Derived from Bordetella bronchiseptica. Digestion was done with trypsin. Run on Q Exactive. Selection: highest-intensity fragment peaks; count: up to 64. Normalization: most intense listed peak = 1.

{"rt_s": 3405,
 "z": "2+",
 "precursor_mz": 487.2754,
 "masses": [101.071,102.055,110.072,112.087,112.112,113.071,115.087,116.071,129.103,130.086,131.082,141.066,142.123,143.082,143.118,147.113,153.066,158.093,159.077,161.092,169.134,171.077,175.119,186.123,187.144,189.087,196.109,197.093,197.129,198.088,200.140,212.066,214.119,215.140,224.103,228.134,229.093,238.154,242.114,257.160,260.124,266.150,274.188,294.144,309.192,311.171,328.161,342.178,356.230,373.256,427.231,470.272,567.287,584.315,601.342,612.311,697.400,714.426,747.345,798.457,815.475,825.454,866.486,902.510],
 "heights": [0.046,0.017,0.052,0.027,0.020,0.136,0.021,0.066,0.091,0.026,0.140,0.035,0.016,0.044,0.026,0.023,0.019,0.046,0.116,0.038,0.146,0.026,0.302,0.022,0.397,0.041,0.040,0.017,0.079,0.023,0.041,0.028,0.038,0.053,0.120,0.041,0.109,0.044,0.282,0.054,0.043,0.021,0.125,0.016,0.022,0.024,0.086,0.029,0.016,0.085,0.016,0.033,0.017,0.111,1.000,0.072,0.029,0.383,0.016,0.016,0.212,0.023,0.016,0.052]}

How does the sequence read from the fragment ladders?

Precursor at m/z 487.2754 and 2+, hence neutral mass 972.536 Da.

From a start of water plus a proton (19.018), the y ions read from the C-terminal end:
y1 175.119: +156.101 = R
y2 274.188: +99.069 = V
y3 373.256: +99.068 = V
y5 601.342: +228.086 = possibly M + P, or N + N (order not shown)
y6 714.426: +113.084 = L/I
y7 815.475: +101.049 = T
y8 902.510: +87.035 = S
The gap from the last y ion to the whole peptide (MH+) is 71.03, which corresponds to A

b ions in order from the N-terminus, measured from a proton (1.007):
b2 159.077: +158.070 = possibly A + S, or G + T (order not shown)
b3 260.124: +101.047 = T

What the steps support is ASTL<228.086>VVR; they leave the rest open. Read L as L or I.

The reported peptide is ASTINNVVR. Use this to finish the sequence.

228.086 = NN (calculated 228.086)
Its calculated mass is 972.535 Da, and the precursor gives 972.536.

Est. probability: 0.99
Peak labels: 112.087 = Imm-R-NH3, 131.082 = a2, 141.066 = b2-H2O, 158.093 = y1-NH3, 159.077 = b2, 161.092 = internal-ST-CO, 171.077 = internal-ST-H2O, 175.119 = y1, 186.123 = internal-NV-CO, 187.144 = internal-TI-CO, 189.087 = internal-ST, 197.129 = internal-TI-H2O, 200.140 = internal-IN-CO, 214.119 = internal-NV, 215.140 = internal-TI, 228.134 = internal-IN, 229.093 = internal-NN, 242.114 = b3-H2O, 257.160 = y2-NH3, 260.124 = b3, 274.188 = y2, 328.161 = internal-NNV, 342.178 = internal-INN, 356.230 = y3-NH3, 373.256 = y3, 427.231 = internal-NNVV, 470.272 = y4-NH3, 584.315 = y5-NH3, 601.342 = y5, 697.400 = y6-NH3, 714.426 = y6, 815.475 = y7, 902.510 = y8